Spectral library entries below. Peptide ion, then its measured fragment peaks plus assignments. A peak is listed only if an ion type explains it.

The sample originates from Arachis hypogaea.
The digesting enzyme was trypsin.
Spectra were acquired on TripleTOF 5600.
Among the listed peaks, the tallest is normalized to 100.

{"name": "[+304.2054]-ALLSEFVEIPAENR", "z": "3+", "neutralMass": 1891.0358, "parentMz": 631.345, "peaks": [[175.120,22.1,"y1"],[289.164,21.0,"y2"],[305.212,15.3,"whole tag"],[376.257,35.0,"b1"],[489.327,36.4,"b2"],[586.289,100.0,"y5"],[602.416,25.4,"b3"],[689.456,10.1,"b4"],[699.372,10.1,"y6"],[790.496,14.2,"a5"],[818.484,40.6,"b5"],[828.423,12.1,"y7"],[965.543,30.1,"b6"],[1193.666,9.4,"b8"]]}
Confidence in the match: 0.99